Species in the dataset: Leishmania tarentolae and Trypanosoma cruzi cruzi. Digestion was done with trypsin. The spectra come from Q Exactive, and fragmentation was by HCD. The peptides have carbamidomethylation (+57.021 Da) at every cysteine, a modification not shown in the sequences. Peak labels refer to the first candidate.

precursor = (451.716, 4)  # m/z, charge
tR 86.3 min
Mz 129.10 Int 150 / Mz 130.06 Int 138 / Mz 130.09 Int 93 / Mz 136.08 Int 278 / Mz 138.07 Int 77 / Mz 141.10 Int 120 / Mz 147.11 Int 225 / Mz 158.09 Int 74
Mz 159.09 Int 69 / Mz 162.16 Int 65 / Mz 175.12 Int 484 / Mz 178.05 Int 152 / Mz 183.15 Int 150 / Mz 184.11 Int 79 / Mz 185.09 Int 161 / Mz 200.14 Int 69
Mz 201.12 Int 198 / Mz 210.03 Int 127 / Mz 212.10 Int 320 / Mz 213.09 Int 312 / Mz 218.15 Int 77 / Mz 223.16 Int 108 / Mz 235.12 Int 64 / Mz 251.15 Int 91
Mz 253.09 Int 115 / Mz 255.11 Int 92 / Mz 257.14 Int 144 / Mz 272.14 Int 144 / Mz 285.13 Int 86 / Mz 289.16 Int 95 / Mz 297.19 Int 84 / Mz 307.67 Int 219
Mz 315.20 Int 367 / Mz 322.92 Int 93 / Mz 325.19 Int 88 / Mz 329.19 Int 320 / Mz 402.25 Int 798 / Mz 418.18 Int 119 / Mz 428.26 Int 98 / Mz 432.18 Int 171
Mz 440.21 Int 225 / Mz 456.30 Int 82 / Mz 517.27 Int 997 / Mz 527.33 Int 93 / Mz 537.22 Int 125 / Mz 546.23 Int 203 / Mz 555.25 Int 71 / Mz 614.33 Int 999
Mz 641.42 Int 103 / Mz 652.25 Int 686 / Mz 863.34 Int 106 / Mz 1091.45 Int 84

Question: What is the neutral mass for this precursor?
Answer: Subtract 1.00728 from the m/z and multiply the result by 4: 1802.835 Da.

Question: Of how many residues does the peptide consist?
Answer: Residue count: 15.

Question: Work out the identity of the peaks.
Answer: 158.09 (y1-NH3), 175.12 (y1), 184.11 (internal PN-CO), 185.09 (internal DP-CO), 212.10 (internal PN), 213.09 (internal DP), 253.09 (internal DH), 257.14 (a2), 272.14 (y2-NH3), 285.13 (b2), 289.16 (y2), 307.67 (y5 2+), 325.19 (internal PNL), 402.25 (y3), 432.18 (b7 2+), 440.21 (internal DPNL), 517.27 (y4), 537.22 (b4), 546.23 (b9 2+), 614.33 (y5), 652.25 (b5), 863.34 (b7), 1091.45 (b9)

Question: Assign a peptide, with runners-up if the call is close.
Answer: HFDHDPNLDVPDLNR, confident

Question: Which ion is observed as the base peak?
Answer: The signal at m/z 614.33 corresponds to y5, namely the last 5 residues (PDLNR), charge 1+.

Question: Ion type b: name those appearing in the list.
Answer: b2, b4, b5, b7 and b9.